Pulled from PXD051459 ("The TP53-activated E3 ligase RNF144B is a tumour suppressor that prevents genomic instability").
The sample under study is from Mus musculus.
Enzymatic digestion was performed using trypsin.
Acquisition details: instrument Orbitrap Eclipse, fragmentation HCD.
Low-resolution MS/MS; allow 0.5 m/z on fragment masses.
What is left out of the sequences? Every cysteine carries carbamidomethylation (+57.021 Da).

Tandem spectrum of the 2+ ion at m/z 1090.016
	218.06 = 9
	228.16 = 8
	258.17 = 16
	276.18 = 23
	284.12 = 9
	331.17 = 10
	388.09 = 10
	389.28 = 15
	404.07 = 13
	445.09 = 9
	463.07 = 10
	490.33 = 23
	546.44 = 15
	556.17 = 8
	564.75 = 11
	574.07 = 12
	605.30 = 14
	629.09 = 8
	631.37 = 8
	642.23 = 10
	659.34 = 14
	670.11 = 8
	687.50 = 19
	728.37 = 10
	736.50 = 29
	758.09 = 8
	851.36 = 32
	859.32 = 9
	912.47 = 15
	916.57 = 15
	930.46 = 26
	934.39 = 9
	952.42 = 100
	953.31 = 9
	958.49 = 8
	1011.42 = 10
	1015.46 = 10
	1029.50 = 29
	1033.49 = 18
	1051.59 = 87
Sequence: IGLGCGEGGEVVVTDMDTIEK
Confidence: high
Alternative assignments: none
Modifications: only the fixed ones | Chemical formula: C90H151N23O35S2 | Monoisotopic mass: 2178.0184 Da | Backbone bonds with an ion: 12 of 20 | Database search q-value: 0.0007 | Specificity: one end was not made by the enzyme
Labelled peaks:
258.17: y2-H2O
276.18: y2
284.12: b3
389.28: y3
490.33: y4
605.30: y5
659.34: a7
687.50: b7
736.50: y6
851.36: y7
912.47: b10-H2O
930.46: b10
934.39: y8-H2O
952.42: y8
953.31: y8 isotope
1011.42: b11-H2O
1029.50: b11
1033.49: y9-H2O or y20++
1051.59: y9